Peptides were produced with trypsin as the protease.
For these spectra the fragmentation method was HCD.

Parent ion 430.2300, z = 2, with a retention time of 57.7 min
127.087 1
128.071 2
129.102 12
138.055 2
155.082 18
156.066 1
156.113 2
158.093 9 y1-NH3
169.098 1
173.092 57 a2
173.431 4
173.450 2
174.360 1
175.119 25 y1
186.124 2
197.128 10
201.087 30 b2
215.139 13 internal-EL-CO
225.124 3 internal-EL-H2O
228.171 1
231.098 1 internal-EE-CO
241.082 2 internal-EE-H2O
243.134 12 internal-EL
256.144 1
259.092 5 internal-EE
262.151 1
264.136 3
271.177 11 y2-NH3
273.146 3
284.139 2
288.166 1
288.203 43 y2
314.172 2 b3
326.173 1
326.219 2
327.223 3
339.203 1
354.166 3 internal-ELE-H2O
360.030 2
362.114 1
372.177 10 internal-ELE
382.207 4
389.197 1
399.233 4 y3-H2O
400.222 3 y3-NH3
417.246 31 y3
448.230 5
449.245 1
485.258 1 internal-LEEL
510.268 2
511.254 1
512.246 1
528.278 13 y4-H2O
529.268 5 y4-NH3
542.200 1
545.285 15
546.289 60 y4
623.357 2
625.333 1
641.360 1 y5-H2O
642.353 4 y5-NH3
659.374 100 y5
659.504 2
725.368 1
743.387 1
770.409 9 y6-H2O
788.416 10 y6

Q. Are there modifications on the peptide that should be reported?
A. No, none.

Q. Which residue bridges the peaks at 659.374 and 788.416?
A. gap=129.042; residue=glutamate (E); residue mass=129.043

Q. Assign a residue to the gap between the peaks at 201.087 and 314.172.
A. The separation is 113.085, consistent with leucine or isoleucine (L/I) at residue mass 113.084.

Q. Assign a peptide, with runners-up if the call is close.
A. AELEELR (0.85); or AEIEELR (0.15)
Leucine and isoleucine cannot be told apart here.

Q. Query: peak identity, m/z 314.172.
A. m/z 314.172, ion b3, the first 3 residues (AEL), charge 1+.